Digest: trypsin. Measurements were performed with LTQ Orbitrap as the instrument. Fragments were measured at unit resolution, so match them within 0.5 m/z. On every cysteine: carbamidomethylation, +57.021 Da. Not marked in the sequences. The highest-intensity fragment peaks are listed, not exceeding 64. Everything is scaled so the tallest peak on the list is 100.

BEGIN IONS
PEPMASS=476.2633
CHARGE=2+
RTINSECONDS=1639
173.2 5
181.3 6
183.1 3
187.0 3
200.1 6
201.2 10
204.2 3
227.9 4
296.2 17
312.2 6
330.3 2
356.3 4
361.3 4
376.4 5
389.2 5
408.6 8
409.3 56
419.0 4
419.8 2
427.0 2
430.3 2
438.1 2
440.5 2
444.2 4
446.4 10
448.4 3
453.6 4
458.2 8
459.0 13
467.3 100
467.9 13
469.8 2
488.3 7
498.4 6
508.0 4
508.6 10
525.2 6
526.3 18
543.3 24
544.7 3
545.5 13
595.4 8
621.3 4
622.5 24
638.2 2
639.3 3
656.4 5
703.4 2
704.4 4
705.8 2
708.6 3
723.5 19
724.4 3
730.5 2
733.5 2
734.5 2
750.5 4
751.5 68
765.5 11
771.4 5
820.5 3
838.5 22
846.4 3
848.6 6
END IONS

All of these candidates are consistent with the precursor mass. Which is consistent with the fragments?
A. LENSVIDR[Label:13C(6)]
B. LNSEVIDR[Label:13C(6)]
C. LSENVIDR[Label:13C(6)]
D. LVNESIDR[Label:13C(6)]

Answer: C

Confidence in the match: firm
Peak labels: 173.2 -> a2, 181.3 -> y1, 183.1 -> b2-H2O, 201.2 -> b2, 296.2 -> y2, 312.2 -> b3-H2O, 330.3 -> b3, 409.3 -> y3, 444.2 -> b4, 467.3 -> precursor-H2O²⁺, 508.6 -> y4, 526.3 -> b5-NH3, 543.3 -> b5, 622.5 -> y5, 639.3 -> b6-NH3, 656.4 -> b6, 733.5 -> y6-H2O, 751.5 -> y6, 771.4 -> b7, 820.5 -> y7-H2O, 838.5 -> y7